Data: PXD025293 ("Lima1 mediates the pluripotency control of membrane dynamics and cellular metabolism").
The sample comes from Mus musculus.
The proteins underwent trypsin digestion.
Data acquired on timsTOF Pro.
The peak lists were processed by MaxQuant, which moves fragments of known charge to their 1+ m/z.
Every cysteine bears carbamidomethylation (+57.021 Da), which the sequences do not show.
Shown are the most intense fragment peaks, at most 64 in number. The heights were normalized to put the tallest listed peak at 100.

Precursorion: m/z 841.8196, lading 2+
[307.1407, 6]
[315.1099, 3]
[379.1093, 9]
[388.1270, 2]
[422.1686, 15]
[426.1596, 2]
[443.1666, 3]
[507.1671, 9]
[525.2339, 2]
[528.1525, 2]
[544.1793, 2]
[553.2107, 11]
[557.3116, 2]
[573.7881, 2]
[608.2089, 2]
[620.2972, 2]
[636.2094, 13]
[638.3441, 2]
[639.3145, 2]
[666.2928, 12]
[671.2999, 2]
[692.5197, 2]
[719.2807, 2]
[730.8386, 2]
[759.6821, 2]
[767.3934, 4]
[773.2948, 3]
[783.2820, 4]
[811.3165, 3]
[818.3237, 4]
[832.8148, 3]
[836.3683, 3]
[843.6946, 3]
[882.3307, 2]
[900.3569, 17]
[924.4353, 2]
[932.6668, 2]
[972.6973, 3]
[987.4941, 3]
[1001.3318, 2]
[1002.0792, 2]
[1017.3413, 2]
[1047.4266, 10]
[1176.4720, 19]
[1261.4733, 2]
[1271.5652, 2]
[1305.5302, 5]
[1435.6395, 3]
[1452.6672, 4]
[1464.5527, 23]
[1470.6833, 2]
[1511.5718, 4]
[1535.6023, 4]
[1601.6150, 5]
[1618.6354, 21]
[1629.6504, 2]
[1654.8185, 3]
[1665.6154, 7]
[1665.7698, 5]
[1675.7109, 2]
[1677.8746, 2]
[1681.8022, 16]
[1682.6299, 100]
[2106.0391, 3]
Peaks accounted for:
307.1407 → y(2)
422.1686 → y(3)
553.2107 → y(4)
666.2928 → y(5)
900.3569 → y(7)
1047.4266 → y(8)
1176.4720 → y(9)
1464.5527 → y(12)
1535.6023 → y(13)
379.1093 → b(3)
507.1671 → b(5)
636.2094 → b(6)
783.2820 → b(7)
1017.3413 → b(9)
1261.4733 → b(11)
315.1099 → b(3)-CH4SO
443.1666 → b(5)-CH4SO
719.2807 → b(7)-CH4SO
832.8148 → p-H2O++
1682.6299 → p
Suggested sequence: M(ox)ACGAEFSM(ox)LMDCK, firm, 99%
PTMs: oxidation on M1 and oxidation on M9 | Formula: C66H107N17O24S5 | Error: -1.9 ppm | Share of listed intensity explained: 64% | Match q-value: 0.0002 | Species: Mus musculus